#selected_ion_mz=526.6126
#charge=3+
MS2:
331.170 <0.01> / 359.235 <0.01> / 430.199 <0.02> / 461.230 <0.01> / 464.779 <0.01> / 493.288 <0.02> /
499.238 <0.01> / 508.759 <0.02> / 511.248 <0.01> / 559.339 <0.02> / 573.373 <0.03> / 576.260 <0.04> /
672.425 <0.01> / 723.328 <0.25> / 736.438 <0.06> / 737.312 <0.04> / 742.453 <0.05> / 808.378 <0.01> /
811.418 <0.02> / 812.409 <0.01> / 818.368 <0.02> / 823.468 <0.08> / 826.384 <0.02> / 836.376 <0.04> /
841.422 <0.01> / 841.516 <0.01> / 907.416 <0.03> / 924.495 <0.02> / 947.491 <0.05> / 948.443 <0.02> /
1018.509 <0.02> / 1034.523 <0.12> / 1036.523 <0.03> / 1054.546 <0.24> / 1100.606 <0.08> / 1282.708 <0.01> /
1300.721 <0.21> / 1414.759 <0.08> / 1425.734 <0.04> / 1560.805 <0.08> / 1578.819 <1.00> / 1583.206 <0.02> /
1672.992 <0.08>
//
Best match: YNK(lac)DGSVAIASKPR
Probability correct: 0.65
Neutral mass: 1576.816 Da
Interpreted peaks: 742.453 y7; 841.516 y8 +V; 464.779 y9²⁺ +S; 493.288 y10²⁺ +G; 1100.606 y11 +D; 1300.721 y12 +K(lac); 1414.759 y13 +N; 737.312 b6; 836.376 b7 +V; 907.416 b8 +A; 1282.708 y12-H2O; 818.368 b7-H2O; 808.378 a7

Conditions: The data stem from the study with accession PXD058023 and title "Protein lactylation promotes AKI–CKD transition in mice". The sample derives from Mus musculus. Conditions of this sample: material: kidney. Proteins were proteolysed with trypsin. Mass spectrometer: timsTOF Pro. Processing: isotope clusters collapsed and converted to charge 1; other peaks left as measured.